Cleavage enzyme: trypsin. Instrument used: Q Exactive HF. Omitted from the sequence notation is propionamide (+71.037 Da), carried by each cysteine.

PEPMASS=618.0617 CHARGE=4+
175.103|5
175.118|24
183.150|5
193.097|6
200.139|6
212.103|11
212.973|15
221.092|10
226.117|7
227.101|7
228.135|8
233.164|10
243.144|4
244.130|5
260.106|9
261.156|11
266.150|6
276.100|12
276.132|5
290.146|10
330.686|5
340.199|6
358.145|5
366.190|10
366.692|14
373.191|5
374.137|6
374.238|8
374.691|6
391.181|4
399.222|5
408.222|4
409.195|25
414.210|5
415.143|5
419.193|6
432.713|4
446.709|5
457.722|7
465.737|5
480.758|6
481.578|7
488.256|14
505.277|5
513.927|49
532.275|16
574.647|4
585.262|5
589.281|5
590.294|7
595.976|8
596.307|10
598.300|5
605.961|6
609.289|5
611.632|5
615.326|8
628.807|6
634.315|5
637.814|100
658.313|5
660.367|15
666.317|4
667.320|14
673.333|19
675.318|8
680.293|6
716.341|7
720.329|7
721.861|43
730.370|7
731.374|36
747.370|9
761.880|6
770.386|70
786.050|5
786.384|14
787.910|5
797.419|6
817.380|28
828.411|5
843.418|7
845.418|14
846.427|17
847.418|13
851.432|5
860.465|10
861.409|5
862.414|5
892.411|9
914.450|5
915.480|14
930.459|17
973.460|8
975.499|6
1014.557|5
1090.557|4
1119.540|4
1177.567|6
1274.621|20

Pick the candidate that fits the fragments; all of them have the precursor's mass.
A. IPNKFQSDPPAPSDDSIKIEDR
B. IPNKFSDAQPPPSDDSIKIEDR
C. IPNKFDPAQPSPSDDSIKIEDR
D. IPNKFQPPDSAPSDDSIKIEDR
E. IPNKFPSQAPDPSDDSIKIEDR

Option A, IPNKFQSDPPAPSDDSIKIEDR. Count of matched b and y ions: 23 for A, 15 for B, 15 for C, 16 for D and 16 for E.

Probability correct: 99%
Fragment ions:
y1	175.118
a2	183.150
internal PN	212.103
internal NK	243.144
internal PPA	266.150
internal FQ	276.132
y2	290.146
y5++	330.686
internal PNK	340.199
b7-H2O++	399.222
b7++	408.222
internal PSDD	415.143
y3	419.193
b8++	465.737
y13+++	481.578
y8++	488.256
y14+++	513.927
y4	532.275
y10++	589.281
b11++	598.300
internal PNKFQ	615.326
y11-H2O++	628.807
y11++	637.814
y5	660.367
y12++	673.333
y13++	721.861
y14-NH3++	761.880
y14++	770.386
y21+++	786.050
y21+++ M+1	786.384
b7-H2O	797.419
y16-H2O++	862.414
b8	930.459
y8	975.499
y9	1090.557
y10	1177.567
y11	1274.621
Probable co-eluting peptide: M[Oxidation]QLKPM[Oxidation]EINPEMLNK, charge 3, m/z 616.64; its peaks: y2 261.156, b2 276.100, y3 374.238, y4 505.277, y6 731.374, y7 845.418